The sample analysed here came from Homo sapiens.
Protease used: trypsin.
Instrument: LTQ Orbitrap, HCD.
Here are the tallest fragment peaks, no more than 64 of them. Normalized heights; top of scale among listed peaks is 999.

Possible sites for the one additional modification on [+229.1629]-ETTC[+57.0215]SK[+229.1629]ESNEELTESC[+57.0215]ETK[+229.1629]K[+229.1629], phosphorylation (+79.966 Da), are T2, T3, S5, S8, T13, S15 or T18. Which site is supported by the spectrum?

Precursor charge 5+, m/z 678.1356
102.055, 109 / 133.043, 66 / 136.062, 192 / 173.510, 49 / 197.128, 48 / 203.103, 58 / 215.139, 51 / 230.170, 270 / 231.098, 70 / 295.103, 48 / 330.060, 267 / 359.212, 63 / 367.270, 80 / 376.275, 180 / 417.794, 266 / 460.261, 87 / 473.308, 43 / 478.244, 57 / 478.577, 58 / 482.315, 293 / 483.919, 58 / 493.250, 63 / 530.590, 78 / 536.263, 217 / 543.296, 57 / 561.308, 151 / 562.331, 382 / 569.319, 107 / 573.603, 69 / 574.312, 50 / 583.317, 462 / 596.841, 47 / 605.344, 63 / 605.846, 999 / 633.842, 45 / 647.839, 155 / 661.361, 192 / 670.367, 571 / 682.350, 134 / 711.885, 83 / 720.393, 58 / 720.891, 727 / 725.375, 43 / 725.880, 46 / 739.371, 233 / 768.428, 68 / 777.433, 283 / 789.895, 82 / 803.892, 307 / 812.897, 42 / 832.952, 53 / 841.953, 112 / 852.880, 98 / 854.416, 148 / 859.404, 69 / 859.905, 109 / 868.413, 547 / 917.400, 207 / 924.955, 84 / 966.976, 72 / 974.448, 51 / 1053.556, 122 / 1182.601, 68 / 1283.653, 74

The modification is on S8: [+229.1629]-ETTC[+57.0215]SK[+229.1629]ES[+79.9663]NEELTESC[+57.0215]ETK[+229.1629]K[+229.1629]. Judged by b6²⁺ at 583.317 and b7²⁺ at 647.839, the fit is to S8 and not to S5. Looking at b3 at 561.308, b6²⁺ at 583.317 and b7²⁺ at 647.839, the match is with S8, not with T3. What is seen for y8²⁺ at 720.891, y9²⁺ at 777.433 and b11²⁺ at 917.400 fits S8 and does not fit T13.

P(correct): 90%
Alternatives: [+229.1629]-ETTC[+57.0215]S[+79.9663]K[+229.1629]ESNEELTESC[+57.0215]ETK[+229.1629]K[+229.1629], probability 5%
Peak identities (best match): 102.055 imm. E, 133.043 imm. C(cam), 197.128 int LT-H2O, 203.103 int TT, 215.139 int LT, 230.170 intact tag, 231.098 int TE, 359.212 b1, 367.270 y2²⁺, 376.275 y1, 417.794 y3²⁺, 460.261 b2, 473.308 y4-H2O²⁺, 482.315 y4²⁺, 543.296 b3-H2O, 561.308 b3, 562.331 y5²⁺, 574.312 b6-H2O²⁺, 583.317 b6²⁺, 596.841 y6-H2O²⁺, 605.846 y6²⁺, 647.839 b7²⁺, 661.361 y7-H2O²⁺, 670.367 y7²⁺, 682.350 b8-H3PO4²⁺, 711.885 y8-H2O²⁺, 720.891 y8²⁺, 739.371 b9-H3PO4²⁺, 768.428 y9-H2O²⁺, 777.433 y9²⁺, 803.892 b10-H3PO4²⁺, 832.952 y10-H2O²⁺, 841.953 y10²⁺, 852.880 b10²⁺, 868.413 b11-H3PO4²⁺, 917.400 b11²⁺, 924.955 b12-H3PO4²⁺